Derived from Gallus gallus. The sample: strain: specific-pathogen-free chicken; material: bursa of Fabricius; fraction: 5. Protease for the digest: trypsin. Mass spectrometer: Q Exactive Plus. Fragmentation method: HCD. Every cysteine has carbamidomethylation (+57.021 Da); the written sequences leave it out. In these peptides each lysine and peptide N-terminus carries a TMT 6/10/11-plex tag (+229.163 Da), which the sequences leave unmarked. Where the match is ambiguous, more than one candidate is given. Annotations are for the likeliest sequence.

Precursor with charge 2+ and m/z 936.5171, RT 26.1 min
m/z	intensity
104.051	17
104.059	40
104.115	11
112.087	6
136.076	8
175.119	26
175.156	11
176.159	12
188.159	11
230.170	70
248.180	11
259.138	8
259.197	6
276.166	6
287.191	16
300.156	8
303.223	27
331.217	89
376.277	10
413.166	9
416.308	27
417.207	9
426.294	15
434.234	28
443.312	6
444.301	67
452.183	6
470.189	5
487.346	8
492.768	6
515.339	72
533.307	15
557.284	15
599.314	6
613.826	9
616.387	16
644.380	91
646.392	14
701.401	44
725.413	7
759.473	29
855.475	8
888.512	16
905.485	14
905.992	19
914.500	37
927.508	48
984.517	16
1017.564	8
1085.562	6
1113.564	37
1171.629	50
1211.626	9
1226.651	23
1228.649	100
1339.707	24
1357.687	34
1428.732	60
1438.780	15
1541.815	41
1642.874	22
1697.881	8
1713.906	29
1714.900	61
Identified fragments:
175.119,y1+ +R
276.166,y2+ +T
434.234,y4+ +GT
533.307,y5+ +V
646.392,y6+ +L
759.473,y7+ +L
888.512,y8+ +E
1017.564,y9+ +E
1171.629,y11+ +PG
1228.649,y12+ +G
1357.687,y13+ +E
1428.732,y14+ +A
1541.815,y15+ +I
331.217,b1+ +T
444.301,b2+ +I
515.339,b3+ +A
644.380,b4+ +E
701.401,b5+ +G
855.475,b7+ +PG
984.517,b8+ +E
1113.564,b9+ +E
1226.651,b10+ +L
1438.780,b12+ +LV
259.138,y2-NH3+
417.207,y4-NH3+
1211.626,y12-NH3+
426.294,b2-H2O+
303.223,a1+
416.308,a2+
487.346,a3+
616.387,a4+
1085.562,a9+
927.508,precursor-H2O++
413.166,int PGEE
112.087,immonium R-NH3
230.170,intact tag
Rank 1: TIAEGPGEELLVGTTR 99%
Chemical formula: C78[13C]4H139N20[15N]O28
Calculated monoisotopic mass: 1871.0203 Da
Precursor mass error: -0.3 ppm
Explained intensity: 73%
Cleavages seen: 13 of 15